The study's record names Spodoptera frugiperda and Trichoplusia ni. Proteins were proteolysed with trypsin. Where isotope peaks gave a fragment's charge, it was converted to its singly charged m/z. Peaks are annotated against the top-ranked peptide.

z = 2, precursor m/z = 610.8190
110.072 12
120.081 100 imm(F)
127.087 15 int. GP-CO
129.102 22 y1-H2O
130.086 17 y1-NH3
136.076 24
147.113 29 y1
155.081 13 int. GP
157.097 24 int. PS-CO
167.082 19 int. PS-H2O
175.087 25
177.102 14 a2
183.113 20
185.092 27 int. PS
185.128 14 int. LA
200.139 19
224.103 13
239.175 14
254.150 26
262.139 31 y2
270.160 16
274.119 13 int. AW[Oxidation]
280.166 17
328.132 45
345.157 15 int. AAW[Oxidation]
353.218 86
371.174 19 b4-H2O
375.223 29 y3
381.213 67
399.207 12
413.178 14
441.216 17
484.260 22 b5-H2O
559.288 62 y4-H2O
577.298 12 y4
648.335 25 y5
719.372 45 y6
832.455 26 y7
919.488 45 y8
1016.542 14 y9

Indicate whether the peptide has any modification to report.
Yes, specifically oxidation on W8.

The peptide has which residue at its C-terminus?
The residue is lysine (K).

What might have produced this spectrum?
FGPSLAAW[Oxidation]LDK [high, 90%]

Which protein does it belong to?
ATP synthase subunit b (LOC118277946, A0A9R0DGW0, Spodoptera frugiperda), residues 110 to 120; the same sequence is also encoded elsewhere (other genes: 1).

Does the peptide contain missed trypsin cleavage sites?
It has none.